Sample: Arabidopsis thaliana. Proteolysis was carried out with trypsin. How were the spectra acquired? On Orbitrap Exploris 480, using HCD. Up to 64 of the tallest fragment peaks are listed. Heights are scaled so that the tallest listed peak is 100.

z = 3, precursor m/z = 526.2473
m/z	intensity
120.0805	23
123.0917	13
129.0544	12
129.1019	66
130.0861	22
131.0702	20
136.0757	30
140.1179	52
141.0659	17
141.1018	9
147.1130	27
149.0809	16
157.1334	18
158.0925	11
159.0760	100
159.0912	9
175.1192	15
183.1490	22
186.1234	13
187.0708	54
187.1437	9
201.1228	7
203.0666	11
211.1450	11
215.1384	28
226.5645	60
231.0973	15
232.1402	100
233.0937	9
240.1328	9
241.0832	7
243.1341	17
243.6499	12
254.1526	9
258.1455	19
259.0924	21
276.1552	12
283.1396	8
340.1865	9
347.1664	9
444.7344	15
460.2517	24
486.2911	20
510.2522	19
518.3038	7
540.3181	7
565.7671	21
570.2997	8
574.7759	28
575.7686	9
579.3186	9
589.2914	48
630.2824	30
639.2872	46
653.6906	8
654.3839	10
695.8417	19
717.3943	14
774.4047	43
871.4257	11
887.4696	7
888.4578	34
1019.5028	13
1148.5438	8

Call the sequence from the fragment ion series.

Neutral mass 1575.720 Da (precursor m/z 526.2473, 3+).

The y ions, taken from the C-terminus, build up from water plus a proton (19.018):
y1 175.1192: +156.1014 = R
y2 232.1402: +57.0210 = G
y3 347.1664: +115.0262 = D
y4 460.2517: +113.0853 = L/I
y5 589.2914: +129.0397 = E
y6 717.3943: +128.1029 = K
y7 774.4047: +57.0104 = G
y8 888.4578: +114.0531 = N
y9 1019.5028: +131.0450 = M
y10 1148.5438: +129.0410 = E
Subtracting the last y ion from MH+: 428.18 = a gap, not read here

What the steps support is <gap 428.18>EMNGKELDGR; they leave the rest open. L is written for L/I.

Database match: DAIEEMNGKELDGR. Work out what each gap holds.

DAIE accounts for the 428.18 gap (calc. 428.191).
The peptide's calculated mass is 1575.720 Da.

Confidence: firm, 99%
Peak identities:
175.12,y1
232.14,y2
347.17,y3
460.25,y4
589.29,y5
717.39,y6
774.40,y7
888.46,y8
444.73,y8^2
1019.50,y9
510.25,y9^2
1148.54,y10
574.78,y10^2
639.29,y11^2
695.84,y12^2
187.07,b2
158.09,y1-NH3
871.43,y8-NH3
565.77,y10-H2O^2
630.28,y11-H2O^2
159.08,a2
186.12,int GK
215.14,int IE-CO
231.10,int EE-CO
240.13,int KE-H2O
241.08,int EE-H2O
243.13,int IE
258.15,int KE
259.09,int EE